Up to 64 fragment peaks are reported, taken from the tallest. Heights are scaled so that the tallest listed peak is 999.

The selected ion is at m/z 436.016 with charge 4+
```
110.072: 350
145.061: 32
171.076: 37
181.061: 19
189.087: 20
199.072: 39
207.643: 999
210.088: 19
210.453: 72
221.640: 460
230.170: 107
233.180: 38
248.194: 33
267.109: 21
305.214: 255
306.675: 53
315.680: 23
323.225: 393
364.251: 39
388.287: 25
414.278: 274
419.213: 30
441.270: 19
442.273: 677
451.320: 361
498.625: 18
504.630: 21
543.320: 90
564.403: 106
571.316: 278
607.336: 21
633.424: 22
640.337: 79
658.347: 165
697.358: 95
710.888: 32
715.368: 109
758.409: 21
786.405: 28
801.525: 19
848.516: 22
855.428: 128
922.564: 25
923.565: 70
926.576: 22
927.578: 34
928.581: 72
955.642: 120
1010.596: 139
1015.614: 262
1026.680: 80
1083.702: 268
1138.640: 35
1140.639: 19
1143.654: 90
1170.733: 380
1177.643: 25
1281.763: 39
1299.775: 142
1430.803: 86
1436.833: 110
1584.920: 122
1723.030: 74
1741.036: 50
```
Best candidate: [+304.2071]-HTDEAK[+304.2071]K[+304.2071], probable
PTMs: a TMTpro tag on the N-terminus, a TMTpro tag on K6 and a TMTpro tag on K7
Explained intensity: 41%
Cleavages seen: 4 of 6
Organism: Python bivittatus
Observed mass: 1740.035 Da
Order not shown by the fragments: E4-K6
Labelled peaks: 451.320: y1+ +K[+304.2071], 1083.702: y4+ +EAK[+304.2071], 1299.775: y6+ +TD, 442.273: b1+ +[+304.2071]-H, 221.640: b1++, 543.320: b2+ +T, 658.347: b3+ +D, 1281.763: y6-H2O+, 640.337: b3-H2O+, 414.278: a1+, 1741.036: prec+, 110.072: immonium H, 305.214: cleaved tag

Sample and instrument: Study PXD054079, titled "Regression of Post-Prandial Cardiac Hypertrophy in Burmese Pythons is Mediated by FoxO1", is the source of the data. Source species: Python bivittatus. Sample details: material: heart ventricle tissue; mixed: pooled feeding timepoints (TMT multiplex). Proteins were cut into peptides with trypsin. Analysis was carried out on Q Exactive HF-X. Where isotope peaks gave a fragment's charge, it was converted to its singly charged m/z.